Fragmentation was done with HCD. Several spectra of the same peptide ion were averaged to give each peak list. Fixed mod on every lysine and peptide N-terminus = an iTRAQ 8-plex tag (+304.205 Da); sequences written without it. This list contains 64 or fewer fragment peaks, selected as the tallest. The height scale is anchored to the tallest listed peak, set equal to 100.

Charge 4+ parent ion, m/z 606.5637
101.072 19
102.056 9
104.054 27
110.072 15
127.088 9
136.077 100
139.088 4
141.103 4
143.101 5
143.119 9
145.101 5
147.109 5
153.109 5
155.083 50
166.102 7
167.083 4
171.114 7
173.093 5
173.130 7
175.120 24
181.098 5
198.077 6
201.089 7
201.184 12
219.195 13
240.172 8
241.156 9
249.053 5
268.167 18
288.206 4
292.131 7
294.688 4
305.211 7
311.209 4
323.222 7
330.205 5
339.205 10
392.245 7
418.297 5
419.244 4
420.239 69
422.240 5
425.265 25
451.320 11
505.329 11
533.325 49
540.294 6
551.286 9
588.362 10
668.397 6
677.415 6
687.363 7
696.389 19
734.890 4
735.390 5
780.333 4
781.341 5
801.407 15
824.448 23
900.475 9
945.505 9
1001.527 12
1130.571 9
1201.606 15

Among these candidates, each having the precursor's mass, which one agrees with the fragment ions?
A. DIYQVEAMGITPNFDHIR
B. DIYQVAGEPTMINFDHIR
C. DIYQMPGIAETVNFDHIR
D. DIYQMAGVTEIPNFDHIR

Option C, DIYQMPGIAETVNFDHIR.

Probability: 99%
Interpreted peaks:
| m/z | ion |
|---|---|
| 175.12 | y(1) |
| 288.21 | y(2) |
| 425.27 | y(3) |
| 540.29 | y(4) |
| 687.36 | y(5) |
| 801.41 | y(6) |
| 900.48 | y(7) |
| 1001.53 | y(8) |
| 1130.57 | y(9) |
| 1201.61 | y(10) |
| 734.89 | y(13)^2 |
| 420.24 | b(1) |
| 533.33 | b(2) |
| 696.39 | b(3) |
| 824.45 | b(4) |
| 392.25 | a(1) |
| 505.33 | a(2) |
| 668.40 | a(3) |
| 127.09 | internal PG-CO |
| 143.12 | internal GI-CO |
| 155.08 | internal PG |
| 171.11 | internal GI |
| 173.09 | internal AE-CO |
| 201.09 | internal AE |
| 268.17 | internal PGI |
| 292.13 | internal YQ |
| 339.21 | internal PGIA |
| 101.07 | immonium Q |
| 102.06 | immonium E |
| 104.05 | immonium M |
| 110.07 | immonium H |
| 136.08 | immonium Y |
| 305.21 | cleaved tag |
| 735.39 | y(13)^2 isotope |